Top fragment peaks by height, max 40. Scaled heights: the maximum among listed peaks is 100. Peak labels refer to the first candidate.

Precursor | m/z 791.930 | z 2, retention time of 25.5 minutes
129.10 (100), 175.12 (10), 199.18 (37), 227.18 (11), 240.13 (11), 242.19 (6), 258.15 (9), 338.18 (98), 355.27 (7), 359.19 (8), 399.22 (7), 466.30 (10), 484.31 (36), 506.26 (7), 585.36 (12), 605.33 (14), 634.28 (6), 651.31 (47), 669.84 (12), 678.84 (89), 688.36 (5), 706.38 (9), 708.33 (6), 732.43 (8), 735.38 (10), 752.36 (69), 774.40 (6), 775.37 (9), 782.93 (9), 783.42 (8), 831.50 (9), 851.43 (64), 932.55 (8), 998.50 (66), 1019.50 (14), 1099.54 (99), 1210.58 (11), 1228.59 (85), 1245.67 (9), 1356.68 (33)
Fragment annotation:
y1: 175.12
y2: 338.18
y5: 651.31
y6: 752.36
y7: 851.43
y8: 998.50
y9: 1099.54
y10: 1228.59
y11: 1356.68
y11++: 678.84
y12++: 735.38
b2: 227.18
b3: 355.27
b4: 484.31
b5: 585.36
b6: 732.43
b7: 831.50
b8: 932.55
b11: 1245.67
y10-H2O: 1210.58
y11-H2O++: 669.84
b4-H2O: 466.30
a2: 199.18
precursor-H2O++: 782.93
precursor-NH3++: 783.42
int. KE-H2O: 240.13
int. IK: 242.19
int. KE: 258.15
int. KET: 359.19
int. VTPT: 399.22
int. KETF: 506.26
Interpretation: LIKETFVTPTDYR
Assignment confidence: 99%
PTMs: none
Theoretical neutral mass: 1581.8403 Da
Intensity explained: 84%
Protein match: L-glutamate gamma-semialdehyde dehydrogenase (Celly_0635, F0RB68)
Location: 525-537
Neutral mass: 1581.845 Da
Residues whose order the peaks leave open: P9-D11

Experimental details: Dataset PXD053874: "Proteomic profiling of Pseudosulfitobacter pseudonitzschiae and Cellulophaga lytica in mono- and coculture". The study covers Cellulophaga lytica and Pseudosulfitobacter pseudonitzschiae. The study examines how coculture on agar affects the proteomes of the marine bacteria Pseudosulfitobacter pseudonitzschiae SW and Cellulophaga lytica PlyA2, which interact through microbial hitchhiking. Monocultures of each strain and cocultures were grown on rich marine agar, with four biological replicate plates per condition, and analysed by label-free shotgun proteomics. Conditions of this sample: material: cells from agar colonies; medium: RMAR agar (1.2% agar). Proteolytic enzyme: trypsin. Peptides were fragmented with HCD and the spectra were recorded on Orbitrap Exploris 480.